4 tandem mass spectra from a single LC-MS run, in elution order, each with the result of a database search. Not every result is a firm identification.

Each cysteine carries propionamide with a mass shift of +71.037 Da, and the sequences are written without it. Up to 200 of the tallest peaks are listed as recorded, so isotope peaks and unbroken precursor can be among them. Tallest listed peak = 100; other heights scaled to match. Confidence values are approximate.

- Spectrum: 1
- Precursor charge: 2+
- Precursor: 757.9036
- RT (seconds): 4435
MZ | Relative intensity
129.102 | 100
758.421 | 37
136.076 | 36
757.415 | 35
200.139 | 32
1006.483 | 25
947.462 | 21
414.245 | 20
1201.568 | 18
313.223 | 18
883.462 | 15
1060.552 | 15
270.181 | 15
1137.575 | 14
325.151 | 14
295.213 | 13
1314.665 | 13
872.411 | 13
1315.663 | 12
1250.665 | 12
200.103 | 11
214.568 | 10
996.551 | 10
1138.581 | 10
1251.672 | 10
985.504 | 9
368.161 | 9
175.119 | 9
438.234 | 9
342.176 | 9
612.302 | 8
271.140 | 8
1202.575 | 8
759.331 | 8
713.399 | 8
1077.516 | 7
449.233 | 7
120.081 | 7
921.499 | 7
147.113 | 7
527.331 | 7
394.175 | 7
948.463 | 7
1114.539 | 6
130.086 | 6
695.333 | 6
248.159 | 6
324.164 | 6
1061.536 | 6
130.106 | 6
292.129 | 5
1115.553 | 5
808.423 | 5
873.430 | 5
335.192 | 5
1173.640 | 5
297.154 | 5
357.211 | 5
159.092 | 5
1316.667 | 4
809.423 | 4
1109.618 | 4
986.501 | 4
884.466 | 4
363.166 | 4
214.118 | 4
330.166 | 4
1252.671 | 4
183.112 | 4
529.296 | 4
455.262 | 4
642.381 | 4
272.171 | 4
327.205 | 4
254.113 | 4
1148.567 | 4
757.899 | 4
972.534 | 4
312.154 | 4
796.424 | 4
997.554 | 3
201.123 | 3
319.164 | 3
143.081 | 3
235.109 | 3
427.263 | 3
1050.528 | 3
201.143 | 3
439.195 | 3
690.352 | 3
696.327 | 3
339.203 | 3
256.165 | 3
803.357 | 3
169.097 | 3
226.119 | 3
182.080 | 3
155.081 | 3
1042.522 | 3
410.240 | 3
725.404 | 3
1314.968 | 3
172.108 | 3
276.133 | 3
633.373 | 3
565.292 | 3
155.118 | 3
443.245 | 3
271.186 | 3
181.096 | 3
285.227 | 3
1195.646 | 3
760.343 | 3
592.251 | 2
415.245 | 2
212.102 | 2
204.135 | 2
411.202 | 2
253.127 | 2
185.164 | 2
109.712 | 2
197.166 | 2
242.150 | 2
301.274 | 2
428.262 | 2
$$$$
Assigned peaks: none
Candidates: unknown

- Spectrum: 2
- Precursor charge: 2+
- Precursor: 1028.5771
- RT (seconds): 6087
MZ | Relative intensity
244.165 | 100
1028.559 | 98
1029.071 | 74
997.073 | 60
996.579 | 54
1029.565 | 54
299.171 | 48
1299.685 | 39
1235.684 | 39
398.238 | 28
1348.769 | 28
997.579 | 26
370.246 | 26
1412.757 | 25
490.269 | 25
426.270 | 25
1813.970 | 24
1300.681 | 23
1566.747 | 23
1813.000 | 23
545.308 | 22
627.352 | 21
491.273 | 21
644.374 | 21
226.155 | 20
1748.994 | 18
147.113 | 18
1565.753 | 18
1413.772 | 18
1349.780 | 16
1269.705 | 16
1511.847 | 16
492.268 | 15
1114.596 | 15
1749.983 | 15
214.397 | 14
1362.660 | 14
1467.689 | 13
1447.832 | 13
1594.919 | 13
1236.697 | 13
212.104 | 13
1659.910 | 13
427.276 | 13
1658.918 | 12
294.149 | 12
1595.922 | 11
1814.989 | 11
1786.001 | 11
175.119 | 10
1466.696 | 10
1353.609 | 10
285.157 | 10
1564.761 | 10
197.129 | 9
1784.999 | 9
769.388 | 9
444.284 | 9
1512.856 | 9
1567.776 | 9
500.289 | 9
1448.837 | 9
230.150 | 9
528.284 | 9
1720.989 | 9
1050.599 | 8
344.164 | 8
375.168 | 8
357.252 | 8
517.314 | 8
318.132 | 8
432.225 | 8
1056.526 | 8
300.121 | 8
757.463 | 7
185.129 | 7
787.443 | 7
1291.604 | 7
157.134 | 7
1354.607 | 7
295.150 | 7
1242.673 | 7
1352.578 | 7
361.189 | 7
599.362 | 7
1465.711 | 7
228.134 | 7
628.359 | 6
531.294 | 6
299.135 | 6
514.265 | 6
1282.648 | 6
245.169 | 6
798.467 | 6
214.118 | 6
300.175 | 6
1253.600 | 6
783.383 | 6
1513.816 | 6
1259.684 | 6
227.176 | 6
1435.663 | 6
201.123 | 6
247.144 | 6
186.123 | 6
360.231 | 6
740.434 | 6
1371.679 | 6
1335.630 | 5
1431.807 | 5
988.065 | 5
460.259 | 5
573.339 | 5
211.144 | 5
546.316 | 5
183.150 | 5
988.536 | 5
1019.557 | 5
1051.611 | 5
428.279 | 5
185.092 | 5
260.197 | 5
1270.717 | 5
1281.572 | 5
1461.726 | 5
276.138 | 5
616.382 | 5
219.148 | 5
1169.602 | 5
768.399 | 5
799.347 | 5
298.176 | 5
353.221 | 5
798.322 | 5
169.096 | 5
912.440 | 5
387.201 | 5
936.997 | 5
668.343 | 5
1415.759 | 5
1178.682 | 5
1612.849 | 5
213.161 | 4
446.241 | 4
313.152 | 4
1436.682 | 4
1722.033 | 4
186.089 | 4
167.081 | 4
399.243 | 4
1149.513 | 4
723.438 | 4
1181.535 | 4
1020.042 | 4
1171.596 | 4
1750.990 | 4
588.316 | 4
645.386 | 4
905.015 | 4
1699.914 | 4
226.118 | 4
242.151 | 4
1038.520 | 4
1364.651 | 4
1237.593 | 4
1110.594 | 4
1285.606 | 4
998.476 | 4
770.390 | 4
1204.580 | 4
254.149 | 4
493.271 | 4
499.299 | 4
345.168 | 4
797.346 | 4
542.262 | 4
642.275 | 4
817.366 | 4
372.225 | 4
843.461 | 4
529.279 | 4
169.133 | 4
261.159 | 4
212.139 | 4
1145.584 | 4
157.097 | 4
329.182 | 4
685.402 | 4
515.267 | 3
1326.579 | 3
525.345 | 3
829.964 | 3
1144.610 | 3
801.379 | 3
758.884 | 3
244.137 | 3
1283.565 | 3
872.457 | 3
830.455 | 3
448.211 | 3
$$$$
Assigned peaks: none
Candidates: no confident match

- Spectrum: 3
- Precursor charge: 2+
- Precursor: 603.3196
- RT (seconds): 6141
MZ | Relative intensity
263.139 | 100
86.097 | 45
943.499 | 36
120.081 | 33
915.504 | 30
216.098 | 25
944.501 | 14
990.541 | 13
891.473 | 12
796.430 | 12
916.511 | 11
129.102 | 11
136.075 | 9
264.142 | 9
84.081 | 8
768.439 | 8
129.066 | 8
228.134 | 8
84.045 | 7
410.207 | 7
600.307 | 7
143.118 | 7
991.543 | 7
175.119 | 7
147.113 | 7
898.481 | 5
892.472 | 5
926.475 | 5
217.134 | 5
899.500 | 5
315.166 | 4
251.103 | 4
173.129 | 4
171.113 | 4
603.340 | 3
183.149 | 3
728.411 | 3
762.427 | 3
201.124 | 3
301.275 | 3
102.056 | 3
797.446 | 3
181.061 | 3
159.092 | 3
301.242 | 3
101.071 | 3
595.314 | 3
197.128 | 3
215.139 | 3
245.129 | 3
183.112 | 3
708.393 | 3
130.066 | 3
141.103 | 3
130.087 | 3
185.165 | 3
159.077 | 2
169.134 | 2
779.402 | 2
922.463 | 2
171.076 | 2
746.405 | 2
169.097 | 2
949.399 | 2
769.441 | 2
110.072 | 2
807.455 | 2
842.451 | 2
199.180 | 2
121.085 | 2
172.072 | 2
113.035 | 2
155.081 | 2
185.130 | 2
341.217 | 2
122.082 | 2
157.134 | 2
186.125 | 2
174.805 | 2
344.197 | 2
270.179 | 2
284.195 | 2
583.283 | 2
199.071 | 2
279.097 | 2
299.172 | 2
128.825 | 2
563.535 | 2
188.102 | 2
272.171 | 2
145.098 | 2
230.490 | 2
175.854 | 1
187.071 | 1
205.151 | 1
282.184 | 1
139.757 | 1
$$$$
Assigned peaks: 263.139 is y2 +PF, 410.207 is y3 +F, 762.427 is y6 +RPV, 891.473 is y7 +E, 990.541 is y8 +V, 216.098 is b2 +TN, 315.166 is b3 +V, 600.307 is b5 +ER, 796.430 is b7 +PV, 943.499 is b8 +F, 245.129 is y2-H2O, 199.071 is b2-NH3, 583.283 is b5-NH3, 779.402 is b7-NH3, 926.475 is b8-NH3, 188.102 is a2, 768.439 is a7, 915.504 is a8, 169.134 is PV-CO internal, 197.128 is PV internal, 344.197 is PVF internal, 84.045 is immonium E-H2O, 102.056 is immonium E, 120.081 is immonium F, 121.085 is immonium F M+1, 264.142 is y2 M+1, 769.441 is a7 M+1, 892.472 is y7 M+1, 916.511 is a8 M+1, 944.501 is b8 M+1, 991.543 is y8 M+1
Candidates:
1. TNVERPVFPF | secure

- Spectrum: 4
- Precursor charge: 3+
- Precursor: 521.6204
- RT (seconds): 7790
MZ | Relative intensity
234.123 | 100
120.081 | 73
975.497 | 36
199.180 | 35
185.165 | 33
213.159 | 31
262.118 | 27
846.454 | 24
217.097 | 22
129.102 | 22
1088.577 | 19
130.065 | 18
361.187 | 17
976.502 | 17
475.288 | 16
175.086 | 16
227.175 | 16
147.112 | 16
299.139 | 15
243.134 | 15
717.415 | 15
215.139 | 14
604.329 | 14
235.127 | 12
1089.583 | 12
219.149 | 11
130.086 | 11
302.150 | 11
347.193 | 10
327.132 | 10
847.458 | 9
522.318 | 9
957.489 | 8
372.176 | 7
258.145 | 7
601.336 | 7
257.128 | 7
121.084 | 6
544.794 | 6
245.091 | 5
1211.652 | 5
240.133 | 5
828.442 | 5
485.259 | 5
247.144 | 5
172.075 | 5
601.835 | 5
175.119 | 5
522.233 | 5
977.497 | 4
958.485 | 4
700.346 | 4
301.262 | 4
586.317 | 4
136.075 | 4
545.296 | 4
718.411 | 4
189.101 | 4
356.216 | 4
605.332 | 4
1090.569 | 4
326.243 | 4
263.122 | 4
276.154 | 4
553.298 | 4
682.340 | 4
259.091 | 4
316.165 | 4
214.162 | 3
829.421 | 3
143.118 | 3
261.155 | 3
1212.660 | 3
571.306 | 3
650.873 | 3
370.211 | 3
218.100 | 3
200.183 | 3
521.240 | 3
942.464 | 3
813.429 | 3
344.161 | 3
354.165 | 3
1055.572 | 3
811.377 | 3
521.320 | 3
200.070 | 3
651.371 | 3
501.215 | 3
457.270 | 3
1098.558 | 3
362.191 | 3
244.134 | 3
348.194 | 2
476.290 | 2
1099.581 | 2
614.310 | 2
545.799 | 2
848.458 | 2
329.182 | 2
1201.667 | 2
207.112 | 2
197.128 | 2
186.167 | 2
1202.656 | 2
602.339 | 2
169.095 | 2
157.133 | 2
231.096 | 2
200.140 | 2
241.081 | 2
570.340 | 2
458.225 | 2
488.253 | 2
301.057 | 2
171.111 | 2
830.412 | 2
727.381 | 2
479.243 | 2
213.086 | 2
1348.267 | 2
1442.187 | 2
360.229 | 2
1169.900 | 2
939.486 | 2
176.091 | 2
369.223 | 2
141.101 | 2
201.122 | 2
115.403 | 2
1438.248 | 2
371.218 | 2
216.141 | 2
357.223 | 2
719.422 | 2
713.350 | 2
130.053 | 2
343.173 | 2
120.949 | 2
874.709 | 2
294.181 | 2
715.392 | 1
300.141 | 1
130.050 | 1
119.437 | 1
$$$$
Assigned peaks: 147.112 is y1 +K, 276.154 is y2 +E, 347.193 is y3 +A, 475.288 is y4 +K, 604.329 is y5 +E, 717.415 is y6 +L, 846.454 is y7 +E, 975.497 is y8 +E, 488.253 is y8^2, 1088.577 is y9 +L, 544.794 is y9^2, 1201.667 is y10 +L, 601.336 is y10^2, 650.873 is y11^2 +V, 262.118 is b2 +NF, 361.187 is b3 +V, 129.102 is y1-H2O, 130.086 is y1-NH3, 258.145 is y2-H2O, 329.182 is y3-H2O, 586.317 is y5-H2O, 828.442 is y7-H2O, 829.421 is y7-NH3, 957.489 is y8-H2O, 479.243 is y8-H2O^2, 715.392 is y12-H2O^2, 245.091 is b2-NH3, 343.173 is b3-H2O, 344.161 is b3-NH3, 234.123 is a2, 185.165 is VL-CO internal, 199.180 is LL-CO internal, 200.140 is KA internal, 213.159 is VL internal, 215.139 is LE-CO internal, 219.149 is FV-CO internal, 227.175 is LL internal, 231.096 is EE-CO internal, 241.081 is EE-H2O internal, 243.134 is LE internal, 247.144 is FV internal, 259.091 is EE internal, 326.243 is VLL internal, 354.165 is LEE-H2O internal, 356.216 is LLE internal, 360.229 is FVL internal, 372.176 is LEE internal, 458.225 is EKAE internal, 485.259 is LLEE internal, 501.215 is EELE internal, 120.081 is immonium F, 121.084 is immonium F M+1, 186.167 is VL-CO internal M+1, 200.183 is LL-CO internal M+1, 214.162 is VL internal M+1, 216.141 is LE-CO internal M+1, 235.127 is a2 M+1, 244.134 is LE internal M+1, 263.122 is b2 M+1, 348.194 is y3 M+1, 357.223 is LLE internal M+1, 362.191 is b3 M+1, 476.290 is y4 M+1, 545.296 is y9^2 M+1, 545.799 is y9^2 M+2, 601.835 is y10^2 M+1, 602.339 is y10^2 M+2, 605.332 is y5 M+1, 651.371 is y11^2 M+1, 847.458 is y7 M+1, 848.458 is y7 M+2, 958.485 is y8-H2O M+1, 976.502 is y8 M+1, 977.497 is y8 M+2, 1089.583 is y9 M+1
Candidates:
1. NFVLLEELEKAEK via the M+1 peak | secure

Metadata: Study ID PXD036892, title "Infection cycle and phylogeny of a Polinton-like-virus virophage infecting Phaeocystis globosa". The study isolates and characterises a virophage (PgVV-14T) that co-infects the alga Phaeocystis globosa together with the giant virus PgV-14T. Proteomics was done on purified viral particles, a virophage-only lysate, and infected versus control cells at early, middle and late infection (4, 6 and 8 h). Sample conditions: method: Q Exactive HF. The digest was prepared with trypsin. Fragmented by HCD.